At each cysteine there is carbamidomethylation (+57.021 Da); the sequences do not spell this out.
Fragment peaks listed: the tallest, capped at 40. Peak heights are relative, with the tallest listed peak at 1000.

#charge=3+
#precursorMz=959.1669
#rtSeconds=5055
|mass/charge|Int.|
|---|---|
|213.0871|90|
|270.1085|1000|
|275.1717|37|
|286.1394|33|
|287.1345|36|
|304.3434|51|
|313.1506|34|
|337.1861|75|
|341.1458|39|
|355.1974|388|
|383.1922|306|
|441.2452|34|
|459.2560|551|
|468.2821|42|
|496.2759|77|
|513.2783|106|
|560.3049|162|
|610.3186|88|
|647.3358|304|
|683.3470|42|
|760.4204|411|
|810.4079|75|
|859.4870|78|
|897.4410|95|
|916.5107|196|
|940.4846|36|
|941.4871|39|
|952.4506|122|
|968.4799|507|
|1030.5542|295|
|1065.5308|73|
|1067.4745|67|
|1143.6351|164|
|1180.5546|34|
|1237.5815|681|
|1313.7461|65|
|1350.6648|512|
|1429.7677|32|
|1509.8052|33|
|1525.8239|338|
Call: AVDARPAESAPGDIPDGLLNGVLSTPSGAK
Match probability: 0.99
Modifications: none | Matched intensity: 87% | Specificity: one end was not made by the enzyme
Matched peaks:
int PGD: 270.11
b_13: 1237.58
y_5: 459.26
b_14: 1350.66
b_10: 968.48
y_8: 760.42
y_16: 1525.82
int PGDI: 383.19
y_7: 647.34
y_11: 1030.55
y_10: 916.51
y_12: 1143.64
y_6: 560.30
b_5: 513.28
b_9: 897.44
int PD: 213.09
int PDGLLN: 610.32
y_9: 859.49
int PDGLL: 496.28
b_8: 810.41
b_11: 1065.53
y_14: 1313.75
int APGD: 341.15
a_10 isotope: 941.49
y_3: 275.17
a_10: 940.48
int SAPG: 313.15
y_5-H2O: 441.25
b_3: 286.14

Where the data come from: Proteins were subjected to digestion with trypsin. Tandem mass spectra were obtained on Q Exactive.